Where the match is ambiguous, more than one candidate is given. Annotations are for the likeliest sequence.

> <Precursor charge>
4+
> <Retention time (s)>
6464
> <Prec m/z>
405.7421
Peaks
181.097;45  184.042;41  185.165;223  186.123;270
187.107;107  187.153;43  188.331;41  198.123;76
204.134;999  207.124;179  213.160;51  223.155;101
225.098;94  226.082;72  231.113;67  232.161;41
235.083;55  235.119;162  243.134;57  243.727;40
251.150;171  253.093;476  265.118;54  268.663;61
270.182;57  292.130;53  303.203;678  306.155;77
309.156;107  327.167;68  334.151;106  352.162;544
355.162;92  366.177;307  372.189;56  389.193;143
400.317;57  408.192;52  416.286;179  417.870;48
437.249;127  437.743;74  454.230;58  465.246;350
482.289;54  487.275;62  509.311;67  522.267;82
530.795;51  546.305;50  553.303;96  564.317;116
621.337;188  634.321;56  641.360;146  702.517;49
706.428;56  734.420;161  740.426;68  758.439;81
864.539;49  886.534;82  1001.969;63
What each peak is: y2 204.134, y3 303.203, y4 416.286, y7 758.439, y8 886.534, b3 352.162, b4 465.246, b5 564.317, b6 621.337, b7 734.420, b10^2+ 553.303, y2-H2O 186.123, y7-H2O 740.426, b3-H2O 334.151, b5-H2O 546.305, b9-H2O^2+ 487.275, a2 187.107, a4 437.249, a7 706.428, int. LV-CO 185.165, int. LV 213.160, int. HL-CO 223.155, int. DH-CO 225.098, int. HL 251.150, int. DH 253.093, int. LVG 270.182, int. DHL 366.177, int. KEN 372.189
Candidates:
* VDHLVGLKENVIVGK, 0.99
Elemental formula: C73H126N20O21 | Calculated mass: 1618.9406 Da | Precursor mass error: -0.8 ppm | Intensity explained: 70% | Cleavages seen: 10 of 14 | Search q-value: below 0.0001 | Taxon: Chlorobaculum tepidum | Observed mass: 1618.939 Da

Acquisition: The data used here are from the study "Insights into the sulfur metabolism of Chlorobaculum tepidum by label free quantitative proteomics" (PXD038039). Source organism: Chlorobaculum tepidum TLS. Conditions of this sample: material: whole cell lysate; time: 40 hours post incubation. Protease used: trypsin. Spectra were acquired by HCD fragmentation.